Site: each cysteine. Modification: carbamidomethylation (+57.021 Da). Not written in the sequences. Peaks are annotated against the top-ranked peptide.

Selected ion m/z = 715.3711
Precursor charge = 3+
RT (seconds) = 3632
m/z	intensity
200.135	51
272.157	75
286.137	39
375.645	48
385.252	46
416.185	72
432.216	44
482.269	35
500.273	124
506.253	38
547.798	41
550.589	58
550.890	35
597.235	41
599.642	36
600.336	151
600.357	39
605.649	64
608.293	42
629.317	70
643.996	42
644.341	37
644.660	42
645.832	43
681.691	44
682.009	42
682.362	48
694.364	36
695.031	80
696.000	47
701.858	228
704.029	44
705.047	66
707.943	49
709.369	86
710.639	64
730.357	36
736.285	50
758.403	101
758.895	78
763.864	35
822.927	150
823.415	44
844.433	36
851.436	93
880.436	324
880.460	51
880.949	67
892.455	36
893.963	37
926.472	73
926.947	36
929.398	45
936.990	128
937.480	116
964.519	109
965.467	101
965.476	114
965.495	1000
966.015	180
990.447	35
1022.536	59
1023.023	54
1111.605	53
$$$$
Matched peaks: 272.157 [b3]; 385.252 [b4]; 482.269 [b5-H2O]; 500.273 [b5]; 600.336 [y5]; 629.317 [b6]; 643.996 [y17^3]; 681.691 [y18^3]; 701.858 [y12^2]; 709.369 [precursor-H2O^3]; 758.403 [y13^2]; 822.927 [y14^2]; 851.436 [y7]; 880.436 [y15^2]; 936.990 [y16^2]; 964.519 [y8]; 965.495 [y17^2]; 1111.605 [y9]
Sequence: TLGLDEIGYAFLHNPNELK
Assignment confidence: secure, 99%
Chemical formula: C98H150N24O30; Error: -1.6 ppm; Share of listed intensity explained: 53%; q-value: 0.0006; Organism: Candidatus Lokiarchaeum; Order not shown by the fragments: G8-A10, H13-N14, P15-K19

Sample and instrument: The sample is from Candidatus Lokiarchaeum ossiferum. The sample: material: formaldehyde-crosslinked cell lysate; treatment: IgG beads (control); extract: immunoprecipitation, on-bead digest. Digestion protease: trypsin. MS used: timsTOF HT.